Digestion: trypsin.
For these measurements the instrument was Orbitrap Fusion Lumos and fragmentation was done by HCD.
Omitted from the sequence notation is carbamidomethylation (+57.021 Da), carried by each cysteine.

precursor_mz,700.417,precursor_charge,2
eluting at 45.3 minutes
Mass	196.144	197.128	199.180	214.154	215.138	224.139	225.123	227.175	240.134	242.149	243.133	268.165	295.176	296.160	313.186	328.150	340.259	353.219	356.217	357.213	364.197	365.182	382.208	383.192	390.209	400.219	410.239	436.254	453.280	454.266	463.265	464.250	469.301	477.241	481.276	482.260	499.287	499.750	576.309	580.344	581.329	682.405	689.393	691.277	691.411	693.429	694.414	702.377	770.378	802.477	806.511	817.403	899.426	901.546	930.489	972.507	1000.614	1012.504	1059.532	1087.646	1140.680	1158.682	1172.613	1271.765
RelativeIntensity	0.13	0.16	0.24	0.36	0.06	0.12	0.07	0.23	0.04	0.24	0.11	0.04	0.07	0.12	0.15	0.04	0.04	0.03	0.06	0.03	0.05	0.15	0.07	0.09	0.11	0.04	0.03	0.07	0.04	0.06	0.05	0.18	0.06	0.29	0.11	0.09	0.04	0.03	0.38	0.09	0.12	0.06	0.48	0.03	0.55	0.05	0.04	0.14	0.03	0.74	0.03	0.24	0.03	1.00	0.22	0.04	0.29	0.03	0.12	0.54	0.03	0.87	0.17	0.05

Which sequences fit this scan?
QLASVVLLVSGTGR (0.99)

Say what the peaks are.
390.209 is y4, 477.241 is y5, 576.309 is y6, 689.393 is y7, 802.477 is y8, 901.546 is y9, 1000.614 is y10, 1087.646 is y11, 1158.682 is y12, 1271.765 is y13, 242.149 is b2, 313.186 is b3, 400.219 is b4, 499.287 is b5, 1140.680 is y12-H2O, 224.139 is b2-H2O, 225.123 is b2-NH3, 295.176 is b3-H2O, 296.160 is b3-NH3, 382.208 is b4-H2O, 383.192 is b4-NH3, 481.276 is b5-H2O, 482.260 is b5-NH3, 580.344 is b6-H2O, 581.329 is b6-NH3, 693.429 is b7-H2O, 694.414 is b7-NH3, 806.511 is b8-H2O, 214.154 is a2, 691.411 is parent-H2O²⁺, 199.180 is LL-CO internal, 227.175 is LL internal, 357.213 is ASVV internal

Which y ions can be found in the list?
y4, y5, y6, y7, y8, y9, y10, y11, y12 and y13.

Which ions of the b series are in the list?
b2, b3, b4 and b5.

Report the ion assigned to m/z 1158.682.
The ion observed at m/z 1158.682 is y12. It represents the last 12 residues (ASVVLLVSGTGR), charge 1+.